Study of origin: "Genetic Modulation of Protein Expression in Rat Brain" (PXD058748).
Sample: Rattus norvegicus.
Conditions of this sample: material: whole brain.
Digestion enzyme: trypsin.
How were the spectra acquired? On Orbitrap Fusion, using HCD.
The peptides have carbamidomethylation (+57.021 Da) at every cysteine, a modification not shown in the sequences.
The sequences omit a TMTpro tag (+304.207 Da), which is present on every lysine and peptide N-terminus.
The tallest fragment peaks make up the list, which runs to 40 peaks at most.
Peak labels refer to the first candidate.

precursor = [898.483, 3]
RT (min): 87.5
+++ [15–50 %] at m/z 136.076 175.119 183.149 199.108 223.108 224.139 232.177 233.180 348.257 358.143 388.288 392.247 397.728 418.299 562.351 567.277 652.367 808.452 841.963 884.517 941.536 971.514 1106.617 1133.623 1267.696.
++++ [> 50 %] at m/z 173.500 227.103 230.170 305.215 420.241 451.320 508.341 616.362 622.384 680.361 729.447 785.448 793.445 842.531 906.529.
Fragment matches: 136.076 Imm-Y; 199.108 internal PE-CO; 227.103 internal PE; 305.215 tag ion; 392.247 a1; 420.241 b1; 451.320 y1; 508.341 y2; 567.277 b2; 616.362 b3-CH4SO; 622.384 y3; 652.367 a3; 680.361 b3; 729.447 b4-CH4SO; 785.448 y4; 793.445 b4; 842.531 b5-CH4SO; 884.517 y5; 906.529 b5; 941.536 y6
Proposed peptide: DM(+15.99)IILPEM(+15.99)VGSMVGVYNGK, 50%; else DM(+15.99)IILPEMVGSM(+15.99)VGVYNGK, 40%
The peaks do not settle the modification site.
Organism: Rattus norvegicus; Neutral mass: 2692.427 Da